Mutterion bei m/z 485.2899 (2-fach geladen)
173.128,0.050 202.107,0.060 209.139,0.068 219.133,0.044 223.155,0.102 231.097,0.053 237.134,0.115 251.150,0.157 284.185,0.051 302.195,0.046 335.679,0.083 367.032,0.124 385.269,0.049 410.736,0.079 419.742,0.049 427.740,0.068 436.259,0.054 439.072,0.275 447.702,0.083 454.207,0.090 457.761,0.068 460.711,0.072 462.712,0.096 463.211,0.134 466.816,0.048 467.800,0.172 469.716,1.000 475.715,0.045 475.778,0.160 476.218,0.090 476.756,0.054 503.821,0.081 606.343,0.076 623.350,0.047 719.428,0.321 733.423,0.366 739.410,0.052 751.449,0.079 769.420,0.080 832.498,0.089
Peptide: HIIATSKSL
Certainty: very strong
Modified residues: none
Calculated mass: 968.5655 Da
Precursor error: -0.2 ppm
Intensity explained: 20%
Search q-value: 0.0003
Protein match: HMG box-containing protein 1 (HBP1, O60381)
Location: 138-146
Observed mass: 968.565 Da
Order not shown by the fragments: H1-I2, A4-S6
Peak annotations: 219.133 is y2; 223.155 is a2; 251.150 is b2; 410.736 is b8-H2O++; 419.742 is b8++; 606.343 is y6; 623.350 is b6; 719.428 is y7; 751.449 is b7

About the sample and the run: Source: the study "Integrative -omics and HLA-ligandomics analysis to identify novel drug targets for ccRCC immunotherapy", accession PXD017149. Sample organism: Homo sapiens. The sample: material: tumor tissue; clinical group: clear cell renal cell carcinoma; extract: HLA class I peptides (W6/32 immunoprecipitation). No protease was used to prepare these peptides. The instrument in this experiment was LTQ Orbitrap; ions were fragmented by CID.